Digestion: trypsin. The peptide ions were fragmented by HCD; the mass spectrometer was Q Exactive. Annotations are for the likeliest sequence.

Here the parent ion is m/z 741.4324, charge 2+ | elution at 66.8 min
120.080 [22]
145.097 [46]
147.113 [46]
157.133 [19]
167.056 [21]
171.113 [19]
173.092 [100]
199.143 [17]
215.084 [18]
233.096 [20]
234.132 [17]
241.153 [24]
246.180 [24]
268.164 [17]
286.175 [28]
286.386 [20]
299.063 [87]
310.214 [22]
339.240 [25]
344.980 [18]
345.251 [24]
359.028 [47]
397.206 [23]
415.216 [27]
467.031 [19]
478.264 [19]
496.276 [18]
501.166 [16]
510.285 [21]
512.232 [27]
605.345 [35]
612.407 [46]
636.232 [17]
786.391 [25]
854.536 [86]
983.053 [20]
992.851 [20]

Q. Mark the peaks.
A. 145.097 = a_2, 147.113 = y_1, 173.092 = b_2, 199.143 = VV internal, 246.180 = y_2, 268.164 = b_3-H2O, 286.175 = b_3, 310.214 = PLV internal, 345.251 = y_3, 397.206 = b_4-H2O, 415.216 = b_4, 512.232 = b_5-NH3, 612.407 = y_6, 854.536 = y_8

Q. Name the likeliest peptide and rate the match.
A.
#1 TALENVIEGPLVVK (firm)

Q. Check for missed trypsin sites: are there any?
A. No.